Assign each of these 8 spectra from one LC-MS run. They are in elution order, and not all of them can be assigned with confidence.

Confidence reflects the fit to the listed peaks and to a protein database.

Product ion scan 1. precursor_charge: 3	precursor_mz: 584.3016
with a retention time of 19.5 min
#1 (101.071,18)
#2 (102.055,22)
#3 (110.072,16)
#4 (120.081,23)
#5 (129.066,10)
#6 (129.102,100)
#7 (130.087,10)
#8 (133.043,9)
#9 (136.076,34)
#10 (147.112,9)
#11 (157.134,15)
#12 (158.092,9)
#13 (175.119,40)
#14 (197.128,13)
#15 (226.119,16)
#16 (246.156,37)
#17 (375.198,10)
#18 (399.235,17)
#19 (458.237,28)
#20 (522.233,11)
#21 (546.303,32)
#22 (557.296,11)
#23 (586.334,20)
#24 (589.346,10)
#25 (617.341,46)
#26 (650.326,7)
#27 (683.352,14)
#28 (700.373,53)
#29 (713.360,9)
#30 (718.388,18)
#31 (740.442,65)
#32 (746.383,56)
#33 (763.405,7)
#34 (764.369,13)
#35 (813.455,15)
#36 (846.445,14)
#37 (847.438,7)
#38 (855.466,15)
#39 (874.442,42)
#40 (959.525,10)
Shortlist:
1. RIEFAEQINKM(ox)EAR (confident)
Peak assignments: imm. Q = 101.071, imm. E = 102.055, imm. F = 120.081, y_1-17 = 158.092, y_1 = 175.119, y_2 = 246.156, y_3 = 375.198, b_3 = 399.235, y_4-64 = 458.237, y_4 = 522.233, b_4 = 546.303, y_5-64 = 586.334, a_5 = 589.346, b_5 = 617.341, y_5 = 650.326, y_6-64 = 700.373, a_6 = 718.388, b_6 = 746.383, y_6 = 764.369, y_7-64 = 813.455, a_7 = 846.445, b_7 = 874.442

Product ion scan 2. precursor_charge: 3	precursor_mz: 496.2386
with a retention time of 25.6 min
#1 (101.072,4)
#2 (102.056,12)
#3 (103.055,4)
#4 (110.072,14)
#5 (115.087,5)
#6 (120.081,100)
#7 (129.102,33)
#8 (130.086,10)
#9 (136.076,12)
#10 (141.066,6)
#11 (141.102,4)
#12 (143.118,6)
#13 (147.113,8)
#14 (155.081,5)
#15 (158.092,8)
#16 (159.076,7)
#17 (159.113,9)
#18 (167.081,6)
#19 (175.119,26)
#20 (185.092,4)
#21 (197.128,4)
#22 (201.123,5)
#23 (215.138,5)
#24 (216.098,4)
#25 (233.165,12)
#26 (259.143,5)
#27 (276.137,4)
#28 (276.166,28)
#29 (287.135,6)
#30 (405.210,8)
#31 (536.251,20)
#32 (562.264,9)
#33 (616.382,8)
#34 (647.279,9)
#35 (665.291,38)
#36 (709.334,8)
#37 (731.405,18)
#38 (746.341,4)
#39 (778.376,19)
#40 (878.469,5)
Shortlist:
1. M(ox)KSQAFIEMETR (confident)
Peak assignments: imm. Q = 101.072, imm. E = 102.056, imm. F = 120.081, y_1-17 = 158.092, y_1 = 175.119, int. SQ = 216.098, y_2-17 = 259.143, b_2 = 276.137, y_2 = 276.166, int. SQA = 287.135, y_3 = 405.210, y_4 = 536.251, b_5 = 562.264, y_5-18 = 647.279, y_5 = 665.291, b_6 = 709.334, y_6 = 778.376

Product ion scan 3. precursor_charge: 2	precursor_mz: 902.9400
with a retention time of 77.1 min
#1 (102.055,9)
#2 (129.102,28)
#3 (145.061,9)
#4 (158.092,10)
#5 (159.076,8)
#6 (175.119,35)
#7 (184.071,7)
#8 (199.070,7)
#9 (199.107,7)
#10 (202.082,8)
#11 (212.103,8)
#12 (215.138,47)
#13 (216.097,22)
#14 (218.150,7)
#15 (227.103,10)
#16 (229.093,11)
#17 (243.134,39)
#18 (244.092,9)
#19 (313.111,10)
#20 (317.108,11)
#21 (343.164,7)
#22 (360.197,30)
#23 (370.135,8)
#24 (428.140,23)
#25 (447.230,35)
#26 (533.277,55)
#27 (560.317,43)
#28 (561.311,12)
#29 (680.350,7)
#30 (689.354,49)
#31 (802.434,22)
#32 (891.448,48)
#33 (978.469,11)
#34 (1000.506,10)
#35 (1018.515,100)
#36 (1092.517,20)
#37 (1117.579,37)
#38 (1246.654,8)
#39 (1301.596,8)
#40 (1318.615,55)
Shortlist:
1. IEGSGDQVDTLELSGGAR with an M+1 precursor (probable)
Peak assignments: imm. E = 102.055, int. GS = 145.061, y_1-17 = 158.092, y_1 = 175.119, int. GSG-18 = 184.071, int. GSG = 202.082, a_2 = 215.138, int. DQ-28 = 216.097, b_2 = 243.134, int. DQ = 244.092, int. GSGD = 317.108, y_4 = 360.197, y_5 = 447.230, y_6 = 560.317, y_7 = 689.354, y_8 = 802.434, y_10-18 = 1000.506, y_10 = 1018.515, y_11 = 1117.579

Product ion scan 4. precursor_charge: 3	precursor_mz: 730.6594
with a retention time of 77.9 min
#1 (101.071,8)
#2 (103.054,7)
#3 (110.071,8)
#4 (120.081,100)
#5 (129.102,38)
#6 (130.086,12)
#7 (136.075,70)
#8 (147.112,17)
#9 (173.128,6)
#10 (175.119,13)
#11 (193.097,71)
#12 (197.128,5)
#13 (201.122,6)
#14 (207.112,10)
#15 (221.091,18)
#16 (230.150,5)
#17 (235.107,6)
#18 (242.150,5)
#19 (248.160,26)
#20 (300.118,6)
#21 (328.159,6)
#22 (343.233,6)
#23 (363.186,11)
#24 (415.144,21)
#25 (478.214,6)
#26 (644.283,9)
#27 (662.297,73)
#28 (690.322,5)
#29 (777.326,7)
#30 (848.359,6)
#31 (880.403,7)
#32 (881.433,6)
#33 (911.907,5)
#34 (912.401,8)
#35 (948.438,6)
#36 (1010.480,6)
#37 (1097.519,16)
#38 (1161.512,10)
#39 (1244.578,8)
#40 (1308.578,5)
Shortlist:
1. GYFSEEM(ox)NRVLADPSDDTK (confident)
Peak assignments: imm. F = 120.081, y_1-18 = 129.102, y_1-17 = 130.086, imm. Y = 136.075, y_1 = 147.112, a_2 = 193.097, int. FS-28 = 207.112, b_2 = 221.091, y_2-18 = 230.150, int. FS = 235.107, y_2 = 248.160, int. DPS = 300.118, y_3 = 363.186, int. DPSD = 415.144, y_4 = 478.214, y_6-18 = 644.283, y_6 = 662.297, y_7 = 777.326, y_8 = 848.359, y_16^2 = 911.907, y_16^2 iso1 = 912.401

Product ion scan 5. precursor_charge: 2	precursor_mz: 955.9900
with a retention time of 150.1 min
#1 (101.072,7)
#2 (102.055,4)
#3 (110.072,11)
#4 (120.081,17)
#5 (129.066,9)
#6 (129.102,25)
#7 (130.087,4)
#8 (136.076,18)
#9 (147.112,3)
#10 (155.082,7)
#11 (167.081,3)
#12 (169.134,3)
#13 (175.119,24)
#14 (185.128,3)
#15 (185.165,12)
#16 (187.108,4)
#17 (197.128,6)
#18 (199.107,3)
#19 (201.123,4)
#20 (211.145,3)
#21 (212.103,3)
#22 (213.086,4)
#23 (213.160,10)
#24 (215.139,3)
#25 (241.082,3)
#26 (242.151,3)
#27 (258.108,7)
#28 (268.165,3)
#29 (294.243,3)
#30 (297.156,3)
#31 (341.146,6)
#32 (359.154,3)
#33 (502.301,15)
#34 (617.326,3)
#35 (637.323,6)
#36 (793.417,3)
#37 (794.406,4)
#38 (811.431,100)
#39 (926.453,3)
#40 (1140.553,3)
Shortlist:
1. VLAGETLSVN(deam)DPPDVLDR (probable)
Peak assignments: int. AG-28 = 101.072, imm. E = 102.055, int. AG = 129.066, y_1 = 175.119, int. LA = 185.128, a_2 = 185.165, int. SV = 187.108, int. TL-18 = 197.128, int. LS = 201.123, int. DP = 213.086, b_2 = 213.160, int. TL = 215.139, int. LAG = 242.151, int. AGE = 258.108, int. AGET = 359.154, y_4 = 502.301, y_5 = 617.326, int. PPDVLD = 637.323, y_7-18 = 793.417, y_7-17 = 794.406, y_7 = 811.431, y_8 = 926.453, y_10 = 1140.553

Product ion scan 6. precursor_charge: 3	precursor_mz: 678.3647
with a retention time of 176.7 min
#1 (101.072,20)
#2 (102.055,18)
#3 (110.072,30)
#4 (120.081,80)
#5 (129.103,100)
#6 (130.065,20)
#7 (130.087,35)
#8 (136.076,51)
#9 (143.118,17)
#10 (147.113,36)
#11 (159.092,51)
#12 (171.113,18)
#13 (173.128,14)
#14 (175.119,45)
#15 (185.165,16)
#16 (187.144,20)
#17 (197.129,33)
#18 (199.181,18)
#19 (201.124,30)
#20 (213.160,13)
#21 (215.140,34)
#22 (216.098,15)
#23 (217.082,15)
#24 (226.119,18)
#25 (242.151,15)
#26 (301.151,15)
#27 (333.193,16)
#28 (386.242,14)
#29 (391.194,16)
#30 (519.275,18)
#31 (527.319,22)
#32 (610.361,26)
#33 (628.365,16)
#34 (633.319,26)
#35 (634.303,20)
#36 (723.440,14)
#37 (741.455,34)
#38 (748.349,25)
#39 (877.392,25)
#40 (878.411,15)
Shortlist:
1. KGDILTLLNSTN(deam)KDWWK (possible)
2. KGDILTLLNSTNKDWWK with an M+1 precursor (unlikely)
3. KGDILTLLN(deam)STNKDWWK (unlikely)
Peak assignments under the best match: y_1-18 = 129.103, y_1-17 = 130.087, y_1 = 147.113, imm. W = 159.092, b_3 = 301.151, y_2 = 333.193, y_3 = 519.275, b_5 = 527.319, b_6-18 = 610.361, b_6 = 628.365, y_4 = 634.303, b_7-18 = 723.440, b_7 = 741.455

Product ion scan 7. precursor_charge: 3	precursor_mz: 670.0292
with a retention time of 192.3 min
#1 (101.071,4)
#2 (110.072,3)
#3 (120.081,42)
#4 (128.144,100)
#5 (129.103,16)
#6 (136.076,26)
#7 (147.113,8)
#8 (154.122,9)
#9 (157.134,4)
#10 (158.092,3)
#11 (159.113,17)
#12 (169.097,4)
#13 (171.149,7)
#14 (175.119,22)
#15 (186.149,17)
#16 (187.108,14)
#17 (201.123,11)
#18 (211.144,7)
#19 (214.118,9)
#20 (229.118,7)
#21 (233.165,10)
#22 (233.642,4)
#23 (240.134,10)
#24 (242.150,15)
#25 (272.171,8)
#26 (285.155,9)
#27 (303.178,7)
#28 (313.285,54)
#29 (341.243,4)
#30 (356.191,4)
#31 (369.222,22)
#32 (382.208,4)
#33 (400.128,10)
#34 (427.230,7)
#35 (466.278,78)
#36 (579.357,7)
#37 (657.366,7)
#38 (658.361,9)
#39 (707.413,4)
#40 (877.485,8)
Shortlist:
1. SVLQAAAAAAAAASM(ox)QLPPPR (probable)
Peak assignments: imm. Q = 101.071, y_1-17 = 158.092, a_2 = 159.113, b_2-18 = 169.097, y_1 = 175.119, b_2 = 187.108, int. AAA = 214.118, y_4^2 = 233.642, y_2 = 272.171, int. AAAA = 285.155, y_3 = 369.222, y_4 = 466.278, y_5 = 579.357, y_6 = 707.413, y_8-64 = 877.485

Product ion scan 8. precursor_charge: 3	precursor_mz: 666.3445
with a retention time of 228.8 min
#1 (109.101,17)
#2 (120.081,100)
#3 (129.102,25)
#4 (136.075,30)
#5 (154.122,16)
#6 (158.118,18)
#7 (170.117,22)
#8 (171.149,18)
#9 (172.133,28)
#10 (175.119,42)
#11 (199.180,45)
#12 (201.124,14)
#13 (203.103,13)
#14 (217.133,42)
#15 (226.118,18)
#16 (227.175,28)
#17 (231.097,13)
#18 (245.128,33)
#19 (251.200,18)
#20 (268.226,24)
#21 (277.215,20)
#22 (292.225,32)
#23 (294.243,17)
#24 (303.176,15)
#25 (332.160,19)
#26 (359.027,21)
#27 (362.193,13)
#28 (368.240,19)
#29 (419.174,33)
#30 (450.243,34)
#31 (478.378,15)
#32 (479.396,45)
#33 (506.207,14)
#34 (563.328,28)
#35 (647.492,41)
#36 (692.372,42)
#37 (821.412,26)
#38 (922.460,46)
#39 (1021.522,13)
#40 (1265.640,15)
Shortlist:
1. (carb)-LLSPFMPFVTEELFQR (confident)
Peak assignments: imm. F = 120.081, a_1 = 129.102, y_1 = 175.119, y_2 = 303.176, int. SPF = 332.160, y_3 = 450.243, y_4 = 563.328, y_5 = 692.372, y_6 = 821.412, y_7 = 922.460, y_8 = 1021.522, y_10 = 1265.640

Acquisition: The biological material was derived from Homo sapiens. Recorded for this sample: strain: primary human umbilical vein endothelial cells (HUVEC); material: cells; extract: nuclear protein fraction; treatment: untreated control; method: Q Exactive, data-dependent label-free. Digestion: trypsin. Fragmentation by HCD.